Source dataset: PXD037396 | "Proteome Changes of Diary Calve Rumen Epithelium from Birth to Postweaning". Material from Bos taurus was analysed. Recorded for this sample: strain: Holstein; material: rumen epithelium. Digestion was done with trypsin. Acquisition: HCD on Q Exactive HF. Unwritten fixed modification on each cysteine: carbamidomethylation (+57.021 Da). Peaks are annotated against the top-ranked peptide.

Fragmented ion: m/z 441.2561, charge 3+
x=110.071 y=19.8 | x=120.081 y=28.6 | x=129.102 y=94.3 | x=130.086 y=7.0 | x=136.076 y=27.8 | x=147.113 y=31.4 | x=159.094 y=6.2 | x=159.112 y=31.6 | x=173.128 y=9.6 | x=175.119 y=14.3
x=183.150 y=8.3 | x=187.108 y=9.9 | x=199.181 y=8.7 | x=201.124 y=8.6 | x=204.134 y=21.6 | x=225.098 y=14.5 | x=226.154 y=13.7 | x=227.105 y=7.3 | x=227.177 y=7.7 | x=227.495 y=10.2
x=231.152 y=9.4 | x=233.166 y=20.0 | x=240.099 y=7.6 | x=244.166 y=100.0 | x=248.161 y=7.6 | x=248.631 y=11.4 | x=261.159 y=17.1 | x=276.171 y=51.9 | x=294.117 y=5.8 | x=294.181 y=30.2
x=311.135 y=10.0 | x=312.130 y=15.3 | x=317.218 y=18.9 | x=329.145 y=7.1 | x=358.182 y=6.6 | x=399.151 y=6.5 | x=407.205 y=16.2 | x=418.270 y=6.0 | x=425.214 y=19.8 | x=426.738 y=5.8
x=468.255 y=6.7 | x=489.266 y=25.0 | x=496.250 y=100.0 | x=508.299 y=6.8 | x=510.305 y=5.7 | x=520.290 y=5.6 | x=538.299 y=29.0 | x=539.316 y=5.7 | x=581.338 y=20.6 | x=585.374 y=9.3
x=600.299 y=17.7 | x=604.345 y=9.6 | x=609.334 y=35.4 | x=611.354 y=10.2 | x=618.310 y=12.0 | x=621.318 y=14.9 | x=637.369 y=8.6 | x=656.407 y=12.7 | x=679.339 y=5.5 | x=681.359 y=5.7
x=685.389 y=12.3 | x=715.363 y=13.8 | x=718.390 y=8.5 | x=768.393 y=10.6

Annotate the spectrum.
147.113 is y1; 244.166 is y2; 685.389 is y6; 225.098 is b2; 312.130 is b3; 425.214 is b4; 538.299 is b5; 637.369 is b6; 129.102 is y1-18; 130.086 is y1-17; 226.154 is y2-18; 539.316 is y5-17; 294.117 is b3-18; 407.205 is b4-18; 520.290 is b5-18; 510.305 is a5; 311.135 is int. EQA-18; 329.145 is int. EQA; 110.071 is H immonium

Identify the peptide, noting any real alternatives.
SHSLLVEQALPK
Confidence: near certain, 99%
Other possibilities: none close